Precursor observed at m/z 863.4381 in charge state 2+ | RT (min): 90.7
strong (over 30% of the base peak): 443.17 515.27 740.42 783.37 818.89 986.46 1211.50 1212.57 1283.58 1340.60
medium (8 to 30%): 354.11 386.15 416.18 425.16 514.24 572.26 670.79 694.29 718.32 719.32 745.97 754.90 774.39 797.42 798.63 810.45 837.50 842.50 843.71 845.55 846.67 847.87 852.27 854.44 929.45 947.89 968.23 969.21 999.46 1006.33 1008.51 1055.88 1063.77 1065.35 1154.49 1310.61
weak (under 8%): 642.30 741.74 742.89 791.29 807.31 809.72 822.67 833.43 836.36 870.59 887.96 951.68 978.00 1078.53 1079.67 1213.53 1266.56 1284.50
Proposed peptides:
1. (tmt)-GEVGPAGPNGFAGPAGAA: 99%
Chemical formula: C73[13C]4H117N20[15N]O24
Precursor mass error: -4.0 ppm
Explained intensity: 53%
Backbone bonds with an ion: 9 of 17
Protein match: Collagen alpha-2(I) chain (COL1A2, P08123)
Protein's organism: Homo sapiens
Observed mass: 1724.862 Da
Stretches of unproven order: G1-E2, P5-A6, P8-N9, G10-F11, P14-A18
Peak annotations:
mz,ion
386.15,y5
443.17,y6
514.24,y7
718.32,y9
929.45,y11
986.46,y12
1154.49,y14
1211.50,y15
1310.61,y16
416.18,b2
515.27,b3
572.26,b4
740.42,b6
797.42,b7
1008.51,b9
1212.57,b11
1283.58,b12
1340.60,b13
425.16,y6-H2O
1266.56,b12-NH3
854.44,precursor-H2O++
1213.53,b11 13C
1284.50,b12 13C

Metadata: Sample species: Homo sapiens. Protease: trypsin. Fragmentation by CID; spectra measured on Orbitrap Fusion. Fragments were measured at unit resolution, so match them within 0.5 m/z.